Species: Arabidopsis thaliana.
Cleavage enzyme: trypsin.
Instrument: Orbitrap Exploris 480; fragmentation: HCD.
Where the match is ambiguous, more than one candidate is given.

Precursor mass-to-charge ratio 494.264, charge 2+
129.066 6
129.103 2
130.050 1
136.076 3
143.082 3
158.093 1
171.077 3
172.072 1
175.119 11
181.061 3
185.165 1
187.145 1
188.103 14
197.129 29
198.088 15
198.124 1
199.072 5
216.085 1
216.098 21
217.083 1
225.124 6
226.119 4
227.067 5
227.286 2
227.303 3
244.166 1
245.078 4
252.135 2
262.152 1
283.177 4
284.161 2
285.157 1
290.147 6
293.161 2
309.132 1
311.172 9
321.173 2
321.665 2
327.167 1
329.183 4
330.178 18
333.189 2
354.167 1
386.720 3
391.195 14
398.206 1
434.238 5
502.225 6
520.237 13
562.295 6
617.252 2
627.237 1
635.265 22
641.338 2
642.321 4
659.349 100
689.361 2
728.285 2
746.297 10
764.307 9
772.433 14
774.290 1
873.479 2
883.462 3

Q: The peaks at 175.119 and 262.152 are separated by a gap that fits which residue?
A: The gap comes to 87.033. The residue that fits is serine (S), residue mass 87.032.

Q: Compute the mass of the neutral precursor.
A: Subtract 1.00728 from the m/z and multiply the result by 2: 986.513 Da.

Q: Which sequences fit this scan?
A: NTLPQTASR
Confidence: 99%

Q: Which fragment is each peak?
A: 158.093 -> y1-NH3, 175.119 -> y1, 188.103 -> a2, 198.088 -> b2-H2O, 198.124 -> internal-PQ-CO, 199.072 -> b2-NH3, 216.098 -> b2, 226.119 -> internal-PQ, 262.152 -> y2, 311.172 -> b3-H2O, 321.173 -> y6-H2O 2+, 321.665 -> y6-NH3 2+, 327.167 -> internal-PQT, 329.183 -> b3, 330.178 -> y6 2+, 333.189 -> y3, 386.720 -> y7 2+, 398.206 -> internal-PQTA, 434.238 -> y4, 562.295 -> y5, 641.338 -> y6-H2O, 642.321 -> y6-NH3, 659.349 -> y6, 772.433 -> y7, 873.479 -> y8

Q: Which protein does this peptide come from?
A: Autophagy-related protein 8h (ATG8H, Q8S925), residues 85 to 93; it is shared, with other genes numbering 1.

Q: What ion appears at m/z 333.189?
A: m/z 333.189 represents y3, namely the last 3 residues (ASR), charge 1+.

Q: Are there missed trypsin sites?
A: Count: 0.

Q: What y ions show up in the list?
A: y1, y2, y3, y4, y5, y6, y7 and y8.